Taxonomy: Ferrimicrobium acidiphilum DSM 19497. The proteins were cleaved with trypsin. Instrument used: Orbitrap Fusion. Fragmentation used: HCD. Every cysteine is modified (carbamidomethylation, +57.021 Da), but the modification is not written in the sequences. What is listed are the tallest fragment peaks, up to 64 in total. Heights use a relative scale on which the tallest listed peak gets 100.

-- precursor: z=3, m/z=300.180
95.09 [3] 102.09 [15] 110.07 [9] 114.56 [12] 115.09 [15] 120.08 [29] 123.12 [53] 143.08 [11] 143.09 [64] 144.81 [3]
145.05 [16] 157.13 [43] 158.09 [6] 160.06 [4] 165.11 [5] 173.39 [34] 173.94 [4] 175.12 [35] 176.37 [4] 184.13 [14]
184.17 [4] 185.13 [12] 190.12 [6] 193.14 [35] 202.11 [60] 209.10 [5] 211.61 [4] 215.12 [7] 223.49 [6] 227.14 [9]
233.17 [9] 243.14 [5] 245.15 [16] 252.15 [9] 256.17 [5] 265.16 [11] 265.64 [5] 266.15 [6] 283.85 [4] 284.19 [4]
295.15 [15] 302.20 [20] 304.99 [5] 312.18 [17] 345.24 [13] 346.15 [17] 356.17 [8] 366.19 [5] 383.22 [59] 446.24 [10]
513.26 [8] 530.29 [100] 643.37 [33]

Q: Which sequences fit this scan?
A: LAALFAHR
Certainty: very high

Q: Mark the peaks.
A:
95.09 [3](unassigned) 102.09 [15](unassigned) 110.07 [9](imm H) 114.56 [12](unassigned) 115.09 [15](internal AA-CO) 120.08 [29](imm F) 123.12 [53](unassigned) 143.08 [11](internal AA) 143.09 [64](unassigned) 144.81 [3](unassigned)
145.05 [16](unassigned) 157.13 [43](a2) 158.09 [6](y1-NH3) 160.06 [4](unassigned) 165.11 [5](unassigned) 173.39 [34](unassigned) 173.94 [4](unassigned) 175.12 [35](y1) 176.37 [4](unassigned) 184.13 [14](unassigned)
184.17 [4](unassigned) 185.13 [12](b2) 190.12 [6](unassigned) 193.14 [35](unassigned) 202.11 [60](unassigned) 209.10 [5](internal AH) 211.61 [4](unassigned) 215.12 [7](unassigned) 223.49 [6](unassigned) 227.14 [9](unassigned)
233.17 [9](unassigned) 243.14 [5](unassigned) 245.15 [16](unassigned) 252.15 [9](unassigned) 256.17 [5](b3) 265.16 [11](unassigned) 265.64 [5](y4²⁺) 266.15 [6](unassigned) 283.85 [4](unassigned) 284.19 [4](unassigned)
295.15 [15](y2-NH3) 302.20 [20](unassigned) 304.99 [5](unassigned) 312.18 [17](y2) 345.24 [13](unassigned) 346.15 [17](unassigned) 356.17 [8](internal FAH) 366.19 [5](y3-NH3) 383.22 [59](y3) 446.24 [10](unassigned)
513.26 [8](y4-NH3) 530.29 [100](y4) 643.37 [33](y5)

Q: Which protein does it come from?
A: HTH-type transcriptional regulatory protein GabR (gabR, A0A0D8FXC1), residues 337 to 344.

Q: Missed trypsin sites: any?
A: Count: 0.